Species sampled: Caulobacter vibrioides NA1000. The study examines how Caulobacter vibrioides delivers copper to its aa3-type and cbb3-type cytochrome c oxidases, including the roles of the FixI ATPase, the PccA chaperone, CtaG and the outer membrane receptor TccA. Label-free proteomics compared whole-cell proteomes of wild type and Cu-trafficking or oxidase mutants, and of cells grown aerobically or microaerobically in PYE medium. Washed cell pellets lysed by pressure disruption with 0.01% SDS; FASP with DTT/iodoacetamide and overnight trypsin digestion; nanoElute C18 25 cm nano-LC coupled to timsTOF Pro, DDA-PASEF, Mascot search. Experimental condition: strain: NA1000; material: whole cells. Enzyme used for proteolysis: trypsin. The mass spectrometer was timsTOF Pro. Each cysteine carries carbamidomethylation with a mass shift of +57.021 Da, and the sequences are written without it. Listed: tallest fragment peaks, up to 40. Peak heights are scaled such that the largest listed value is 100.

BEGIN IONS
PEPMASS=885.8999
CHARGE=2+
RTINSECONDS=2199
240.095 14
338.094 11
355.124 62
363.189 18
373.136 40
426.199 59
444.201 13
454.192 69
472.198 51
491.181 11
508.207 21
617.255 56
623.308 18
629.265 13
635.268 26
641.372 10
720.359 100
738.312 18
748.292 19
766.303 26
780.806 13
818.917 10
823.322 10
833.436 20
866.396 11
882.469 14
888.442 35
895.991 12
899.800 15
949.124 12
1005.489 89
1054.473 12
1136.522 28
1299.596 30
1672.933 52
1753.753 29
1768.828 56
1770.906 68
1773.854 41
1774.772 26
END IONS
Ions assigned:
y3 363.189
y5 623.308
y6 720.359
y7 833.436
y9 1005.489
y10 1136.522
y11 1299.596
b3 373.136
b4 472.198
b5 635.268
b6 766.303
b7 823.322
b2-H2O 240.095
b3-H2O 355.124
b4-H2O 454.192
b5-H2O 617.255
b6-H2O 748.292
a6 738.312
Assignment: EQDVYMGDIPLM(ox)TDK (very high)
Monoisotopic mass: 1769.7852 Da
Explained intensity: 56%
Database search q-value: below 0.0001
Organism: Caulobacter vibrioides
Observed mass: 1769.785 Da